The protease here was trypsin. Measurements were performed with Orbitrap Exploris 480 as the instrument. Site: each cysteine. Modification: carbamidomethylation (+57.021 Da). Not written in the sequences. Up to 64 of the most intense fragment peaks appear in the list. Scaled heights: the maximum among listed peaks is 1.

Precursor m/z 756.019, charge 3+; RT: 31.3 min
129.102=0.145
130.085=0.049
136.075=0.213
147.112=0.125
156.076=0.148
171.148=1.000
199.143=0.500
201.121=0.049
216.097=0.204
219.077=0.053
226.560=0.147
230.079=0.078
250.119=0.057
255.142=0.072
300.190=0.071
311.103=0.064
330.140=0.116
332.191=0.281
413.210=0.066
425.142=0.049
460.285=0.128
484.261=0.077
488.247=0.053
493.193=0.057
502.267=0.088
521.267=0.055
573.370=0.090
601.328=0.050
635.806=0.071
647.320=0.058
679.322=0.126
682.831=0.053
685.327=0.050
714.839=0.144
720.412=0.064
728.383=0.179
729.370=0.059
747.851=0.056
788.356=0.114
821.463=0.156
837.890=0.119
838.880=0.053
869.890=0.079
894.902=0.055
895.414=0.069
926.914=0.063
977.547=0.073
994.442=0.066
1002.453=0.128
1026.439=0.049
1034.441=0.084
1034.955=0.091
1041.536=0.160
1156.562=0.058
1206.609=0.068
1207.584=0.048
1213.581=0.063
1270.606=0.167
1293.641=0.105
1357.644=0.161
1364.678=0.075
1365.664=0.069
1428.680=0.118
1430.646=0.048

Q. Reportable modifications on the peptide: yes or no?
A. Yes. Modification entry: oxidation on M7 and oxidation on M16.

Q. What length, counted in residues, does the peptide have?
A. Residue count: 21.

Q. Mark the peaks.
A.
129.102  y1-H2O
130.085  y1-NH3
136.075  Imm-Y
147.112  y1
171.148  a2
199.143  b2
201.121  VT internal
216.097  TN internal
219.077  M(ox)A internal
300.190  b3
311.103  YM(ox) internal
330.140  TNN internal
332.191  y3
460.285  y4
521.267  y9++
573.370  y5
635.806  y12++
647.320  y13-CH4SO++
679.322  y13++
714.839  y14++
720.412  y6
788.356  y15++
837.890  y16-CH4SO++
869.890  y16++
926.914  y17++
1041.536  y9
1156.562  y10
1206.609  y12-CH4SO
1213.581  y11
1270.606  y12
1293.641  y13-CH4SO
1357.644  y13
1364.678  y14-CH4SO
1428.680  y14

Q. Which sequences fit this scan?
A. VVTNNYM(ox)ASGGDGYTM(ox)LKGQK
Confidence: near certain, 99%

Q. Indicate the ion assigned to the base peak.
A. Peak at m/z 171.148, assigned a2: the first 2 residues (VV), charge 1+, minus CO.

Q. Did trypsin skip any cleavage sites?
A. 1; cleavage was missed after K18.